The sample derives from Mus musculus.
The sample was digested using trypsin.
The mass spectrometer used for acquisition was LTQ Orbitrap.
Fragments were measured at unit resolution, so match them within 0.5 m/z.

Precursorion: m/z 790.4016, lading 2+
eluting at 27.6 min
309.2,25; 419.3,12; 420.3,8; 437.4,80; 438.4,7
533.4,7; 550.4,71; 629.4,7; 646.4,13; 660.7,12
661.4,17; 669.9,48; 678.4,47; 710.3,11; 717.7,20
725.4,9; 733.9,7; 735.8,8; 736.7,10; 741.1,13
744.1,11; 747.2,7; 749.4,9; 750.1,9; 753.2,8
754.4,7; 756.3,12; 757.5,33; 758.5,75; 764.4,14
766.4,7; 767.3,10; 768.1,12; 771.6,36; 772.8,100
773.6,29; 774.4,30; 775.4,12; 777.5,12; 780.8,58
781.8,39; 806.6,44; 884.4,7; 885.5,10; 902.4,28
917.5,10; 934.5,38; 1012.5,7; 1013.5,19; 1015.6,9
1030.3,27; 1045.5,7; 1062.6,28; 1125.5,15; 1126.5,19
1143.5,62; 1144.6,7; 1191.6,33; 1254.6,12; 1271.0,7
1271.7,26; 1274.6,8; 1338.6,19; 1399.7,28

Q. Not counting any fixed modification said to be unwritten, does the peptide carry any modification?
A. Yes, the following: oxidation on M3 and a heavy SILAC label on R12.

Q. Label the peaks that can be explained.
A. {"309.2": "y2+ +QR(+6.02)", "437.4": "y3+ +Q", "550.4": "y4+ +L", "678.4": "y5+ +Q", "806.6": "y6+ +Q", "934.5": "y7+ +Q", "1062.6": "y8+ +Q", "1191.6": "y9+ +E", "1338.6": "y10+ +M(+15.99)", "669.9": "y10++", "733.9": "y11++ +Q", "646.4": "b5+", "774.4": "b6+ +Q", "902.4": "b7+ +Q", "1143.5": "b9+ +QL", "1271.7": "b10+ +Q", "1399.7": "b11+ +Q", "419.3": "y3-H2O+", "533.4": "y4-NH3+", "917.5": "y7-NH3+", "1045.5": "y8-NH3+", "629.4": "b5-NH3+", "756.3": "b6-H2O+", "884.4": "b7-H2O+", "885.5": "b7-NH3+", "1012.5": "b8-H2O+", "1013.5": "b8-NH3+", "1125.5": "b9-H2O+", "1126.5": "b9-NH3+", "1254.6": "b10-NH3+", "438.4": "y3+ 13C", "775.4": "b6+ 13C", "1144.6": "b9+ 13C"}

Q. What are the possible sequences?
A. LQM(+15.99)EQQQQLQQR(+6.02), secure

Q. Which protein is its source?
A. Mitochondrial import receptor subunit TOM22 homolog (Tomm22, Q9CPQ3), residues 106 to 117.